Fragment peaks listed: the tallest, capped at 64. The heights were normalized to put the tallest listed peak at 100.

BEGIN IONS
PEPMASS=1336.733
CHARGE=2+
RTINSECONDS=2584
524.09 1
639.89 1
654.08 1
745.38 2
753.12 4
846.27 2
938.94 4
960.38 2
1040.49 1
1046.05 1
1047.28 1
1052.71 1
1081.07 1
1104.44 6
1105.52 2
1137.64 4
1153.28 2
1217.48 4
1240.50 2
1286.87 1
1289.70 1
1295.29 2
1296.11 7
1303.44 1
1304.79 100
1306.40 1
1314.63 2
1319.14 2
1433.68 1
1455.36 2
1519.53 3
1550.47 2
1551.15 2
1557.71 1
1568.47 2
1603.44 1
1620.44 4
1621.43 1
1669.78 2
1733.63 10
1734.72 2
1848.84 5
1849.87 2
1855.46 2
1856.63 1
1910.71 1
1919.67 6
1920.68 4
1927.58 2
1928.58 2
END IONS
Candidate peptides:
  AVVELAGIADITSKSLGSNTPINM[Oxidation]VR (99%)
Explained intensity: 76%
Bond coverage: 10 of 25
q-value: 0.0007
Precursor neutral mass: 2671.451 Da
Residues whose order the peaks leave open: A1-E4, L5-I8, S13-K14, G17-T20, P21-R26
Peak annotations: b8 at 753.12; y10 at 1104.44; y10 M+1 at 1105.52; y22++ at 1137.64; b12 at 1153.28; y11 at 1217.48; y12 at 1304.79; b15 at 1455.36; y14 at 1519.53; y15 at 1620.44; y15 M+1 at 1621.43; y16 at 1733.63; y16 M+1 at 1734.72; y17 at 1848.84; y17 M+1 at 1849.87; y18 at 1919.67; y18 M+1 at 1920.68; b20 at 1927.58; b20 M+1 at 1928.58

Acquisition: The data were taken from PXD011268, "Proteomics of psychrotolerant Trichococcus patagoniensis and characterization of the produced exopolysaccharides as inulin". The sample originates from Trichococcus patagoniensis. The sample: strain: DSM 18806T; material: cells; treatment: growth at 0 °C; extract: French press lysate, in-gel tryptic digest; fraction: gel slice d. Proteins were cut into peptides with trypsin. The mass spectrometer used was LTQ Orbitrap, with CID as the fragmentation method. Expect fragment mass errors of up to 0.5 m/z.